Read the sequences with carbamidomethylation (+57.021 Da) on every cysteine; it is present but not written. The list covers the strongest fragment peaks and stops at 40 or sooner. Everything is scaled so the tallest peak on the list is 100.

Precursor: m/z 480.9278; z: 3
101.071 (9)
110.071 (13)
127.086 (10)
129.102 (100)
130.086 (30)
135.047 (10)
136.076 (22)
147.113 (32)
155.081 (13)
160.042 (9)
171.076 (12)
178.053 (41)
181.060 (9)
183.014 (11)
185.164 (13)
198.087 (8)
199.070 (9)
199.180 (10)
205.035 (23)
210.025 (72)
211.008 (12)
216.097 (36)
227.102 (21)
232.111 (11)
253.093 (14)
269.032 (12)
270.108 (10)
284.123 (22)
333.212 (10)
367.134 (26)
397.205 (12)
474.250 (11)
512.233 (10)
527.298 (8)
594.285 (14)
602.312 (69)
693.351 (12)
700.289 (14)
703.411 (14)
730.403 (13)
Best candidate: QSGPELVKPGDSVK, 90%
Modified residues: none
Chemical formula: C62H105N17O22
Intensity explained: 49%
Backbone bonds with an ion: 5 of 13
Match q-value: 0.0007
From protein: Immunoglobulin heavy variable V1-20 (Ighv1-20, A0A0A6YX66)
Organism: Mus musculus
Peptide ends: one end was not made by the enzyme
What each peak is:
101.071 (9) [a1]
110.071 (13) [?]
127.086 (10) [?]
129.102 (100) [y1-H2O]
130.086 (30) [y1-NH3]
135.047 (10) [?]
136.076 (22) [?]
147.113 (32) [y1]
155.081 (13) [?]
160.042 (9) [?]
171.076 (12) [?]
178.053 (41) [?]
181.060 (9) [?]
183.014 (11) [?]
185.164 (13) [?]
198.087 (8) [b2-H2O]
199.070 (9) [b2-NH3]
199.180 (10) [?]
205.035 (23) [?]
210.025 (72) [?]
211.008 (12) [?]
216.097 (36) [b2]
227.102 (21) [?]
232.111 (11) [?]
253.093 (14) [?]
269.032 (12) [?]
270.108 (10) [internal-PGD]
284.123 (22) [internal-GPE]
333.212 (10) [y3]
367.134 (26) [?]
397.205 (12) [internal-GPEL]
474.250 (11) [?]
512.233 (10) [?]
527.298 (8) [y10-H2O²⁺]
594.285 (14) [b6-H2O]
602.312 (69) [y6]
693.351 (12) [b7-H2O]
700.289 (14) [?]
703.411 (14) [?]
730.403 (13) [y7]

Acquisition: Sampled organism(s): Mus musculus. Conditions of this sample: strain: C57BL/6J; material: testis; time: 8 weeks of age; extract: calmodulin immunoprecipitation eluate. Cleaved with trypsin. Acquisition instrument: Q Exactive HF. Note that fragments of known charge are reported as if singly charged.